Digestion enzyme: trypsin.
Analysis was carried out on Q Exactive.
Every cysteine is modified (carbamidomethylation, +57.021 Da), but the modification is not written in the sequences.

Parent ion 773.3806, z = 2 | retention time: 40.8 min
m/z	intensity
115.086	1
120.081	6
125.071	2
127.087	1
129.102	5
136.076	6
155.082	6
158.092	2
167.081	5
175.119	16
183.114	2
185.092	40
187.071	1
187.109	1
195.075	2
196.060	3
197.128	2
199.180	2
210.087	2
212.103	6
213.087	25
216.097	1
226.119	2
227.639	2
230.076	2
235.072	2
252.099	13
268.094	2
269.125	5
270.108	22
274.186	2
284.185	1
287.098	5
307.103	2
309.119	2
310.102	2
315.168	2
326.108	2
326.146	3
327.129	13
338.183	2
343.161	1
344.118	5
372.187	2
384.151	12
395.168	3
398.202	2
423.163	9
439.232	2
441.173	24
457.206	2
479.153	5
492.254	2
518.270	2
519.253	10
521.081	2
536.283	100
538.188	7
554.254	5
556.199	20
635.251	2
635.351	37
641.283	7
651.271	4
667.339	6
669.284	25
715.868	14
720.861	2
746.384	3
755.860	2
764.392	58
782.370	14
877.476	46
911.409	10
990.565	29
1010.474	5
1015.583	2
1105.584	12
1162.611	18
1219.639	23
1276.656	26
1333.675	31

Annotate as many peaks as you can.
175.119 (y1), 338.183 (y2), 439.232 (y3), 536.283 (y4), 635.351 (y5), 764.392 (y6), 877.476 (y7), 990.565 (y8), 1105.584 (y9), 1162.611 (y10), 1219.639 (y11), 1276.656 (y12), 1333.675 (y13), 667.339 (y13(2+)), 715.868 (y14(2+)), 213.087 (b2), 270.108 (b3), 327.129 (b4), 384.151 (b5), 441.173 (b6), 556.199 (b7), 669.284 (b8), 782.370 (b9), 911.409 (b10), 1010.474 (b11), 158.092 (y1-NH3), 518.270 (y4-H2O), 519.253 (y4-NH3), 746.384 (y6-H2O), 195.075 (b2-H2O), 252.099 (b3-H2O), 309.119 (b4-H2O), 423.163 (b6-H2O), 538.188 (b7-H2O), 651.271 (b8-H2O), 185.092 (a2), 127.087 (PG-CO internal), 155.082 (PG internal), 197.128 (VP internal), 212.103 (PGG internal), 230.076 (GGD internal), 269.125 (PGGG internal), 287.098 (GGGD internal), 326.146 (PGGGG internal), 343.161 (GGDL internal), 136.076 (immonium Y)

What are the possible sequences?
* DPGGGGDLIEVPTYR (near certain, 99%)

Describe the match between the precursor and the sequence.
We calculate m/z 773.3808, so the error is -0.3 ppm.

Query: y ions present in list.
y1, y2, y3, y4, y5, y6, y7, y8, y9, y10, y11, y12, y13 and y14.